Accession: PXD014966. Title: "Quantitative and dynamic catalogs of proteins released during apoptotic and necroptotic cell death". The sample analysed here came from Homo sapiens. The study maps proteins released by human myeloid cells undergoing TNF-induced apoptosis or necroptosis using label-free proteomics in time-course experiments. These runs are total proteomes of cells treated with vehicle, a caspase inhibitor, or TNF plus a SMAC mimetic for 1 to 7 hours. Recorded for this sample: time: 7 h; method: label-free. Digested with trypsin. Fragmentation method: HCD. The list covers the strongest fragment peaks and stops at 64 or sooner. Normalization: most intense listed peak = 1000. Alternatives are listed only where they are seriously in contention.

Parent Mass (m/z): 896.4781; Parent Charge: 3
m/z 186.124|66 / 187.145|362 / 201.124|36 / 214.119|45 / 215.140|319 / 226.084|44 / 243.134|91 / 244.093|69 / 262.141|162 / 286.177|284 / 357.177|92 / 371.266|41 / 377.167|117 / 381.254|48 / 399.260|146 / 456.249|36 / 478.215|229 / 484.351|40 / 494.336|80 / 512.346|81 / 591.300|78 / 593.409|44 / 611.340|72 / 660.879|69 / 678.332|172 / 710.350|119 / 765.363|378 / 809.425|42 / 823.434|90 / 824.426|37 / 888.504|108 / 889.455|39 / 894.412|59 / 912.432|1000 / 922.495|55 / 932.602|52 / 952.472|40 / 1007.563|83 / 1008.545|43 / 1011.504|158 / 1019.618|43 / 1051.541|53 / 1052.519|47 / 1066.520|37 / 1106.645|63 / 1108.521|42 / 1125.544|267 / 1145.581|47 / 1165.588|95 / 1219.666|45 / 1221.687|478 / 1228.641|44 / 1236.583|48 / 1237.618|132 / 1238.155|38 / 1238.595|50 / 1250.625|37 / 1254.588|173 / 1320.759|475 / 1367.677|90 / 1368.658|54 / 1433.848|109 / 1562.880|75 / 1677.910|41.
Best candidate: TLALLVLAHSSDVLENVFSSLTDDK (high, 99%)
Modifications: none | Elemental formula: C119H195N29O41 | Calculated monoisotopic mass: 2686.4065 Da | Cleavages seen: 18 of 24 | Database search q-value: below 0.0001 | Protein match: Golgi phosphoprotein 3-like (GOLPH3L, Q9H4A5) | Residues: 222-246
What each peak is:
m/z 186.124|66 [internal-NV-CO] / 187.145|362 [a2+] / 201.124|36 [internal-SL] / 214.119|45 [internal-NV] / 215.140|319 [b2+] / 226.084|44 [internal-EN-H2O] / 243.134|91 [internal-LE] / 244.093|69 [internal-EN] / 262.141|162 [y2+] / 286.177|284 [b3+] / 357.177|92 [internal-LEN] / 371.266|41 [a4+] / 377.167|117 [y3+] / 381.254|48 [b4-H2O+] / 399.260|146 [b4+] / 456.249|36 [internal-VLEN] / 478.215|229 [y4+] / 484.351|40 [a5+] / 494.336|80 [b5-H2O+] / 512.346|81 [b5+] / 591.300|78 [y5+] / 593.409|44 [b6-H2O+] / 611.340|72 [b12++] / 660.879|69 [b13++] / 678.332|172 [y6+] / 710.350|119 [?] / 765.363|378 [y7+] / 809.425|42 [?] / 823.434|90 [?] / 824.426|37 [?] / 888.504|108 [b17++] / 889.455|39 [?] / 894.412|59 [y8-H2O+] / 912.432|1000 [y8+] / 922.495|55 [?] / 932.602|52 [b9+] / 952.472|40 [?] / 1007.563|83 [?] / 1008.545|43 [?] / 1011.504|158 [y9+] / 1019.618|43 [b10+] / 1051.541|53 [?] / 1052.519|47 [?] / 1066.520|37 [?] / 1106.645|63 [?] / 1108.521|42 [y10-NH3+] / 1125.544|267 [y10+] / 1145.581|47 [?] / 1165.588|95 [?] / 1219.666|45 [?] / 1221.687|478 [b12+] / 1228.641|44 [y23-NH3++] / 1236.583|48 [y11-H2O+] / 1237.618|132 [?] / 1238.155|38 [?] / 1238.595|50 [?] / 1250.625|37 [?] / 1254.588|173 [y11+] / 1320.759|475 [b13+] / 1367.677|90 [y12+] / 1368.658|54 [?] / 1433.848|109 [b14+] / 1562.880|75 [b15+] / 1677.910|41 [?].